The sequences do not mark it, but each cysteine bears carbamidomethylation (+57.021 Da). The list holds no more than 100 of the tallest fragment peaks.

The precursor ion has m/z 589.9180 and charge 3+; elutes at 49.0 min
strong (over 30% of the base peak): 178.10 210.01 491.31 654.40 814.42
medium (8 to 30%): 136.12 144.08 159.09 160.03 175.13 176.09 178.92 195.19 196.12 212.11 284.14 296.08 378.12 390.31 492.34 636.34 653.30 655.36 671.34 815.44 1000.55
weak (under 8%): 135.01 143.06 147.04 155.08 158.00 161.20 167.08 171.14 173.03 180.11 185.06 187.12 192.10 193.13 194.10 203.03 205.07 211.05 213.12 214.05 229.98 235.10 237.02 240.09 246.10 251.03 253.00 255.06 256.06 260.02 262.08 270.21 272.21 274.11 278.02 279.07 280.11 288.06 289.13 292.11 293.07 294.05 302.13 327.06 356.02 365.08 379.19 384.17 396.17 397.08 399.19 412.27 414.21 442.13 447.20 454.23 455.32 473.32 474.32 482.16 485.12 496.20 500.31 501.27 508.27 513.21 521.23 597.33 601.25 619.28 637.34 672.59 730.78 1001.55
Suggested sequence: NPDGETGPWCYTTNR, probability 0.99
Mods: only the fixed ones; Intensity explained: 41%; Precursor neutral mass: 1766.732 Da; Order not shown by the fragments: N1-P2, D3-G4, T6-G7
Explained peaks:
654.40,y5
491.31,y4
814.42,y6
136.12,Imm-Y
655.36,y5 isotope
175.13,y1
212.11,b2
159.09,Imm-W
390.31,y3
815.44,y6 isotope
671.34,b7
492.34,y4 isotope
636.34,y5-H2O
1000.55,y7
653.30,b7-H2O
195.19,b2-NH3
289.13,y2
513.21,b5
1001.55,y7 isotope
272.21,y2-NH3
474.32,y4-NH3
384.17,b4
473.32,y4-H2O
496.20,b5-NH3

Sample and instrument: The peptides come from proteins digested with trypsin. Spectra were acquired by HCD fragmentation. The fragment scans are low resolution (about ±0.5 m/z).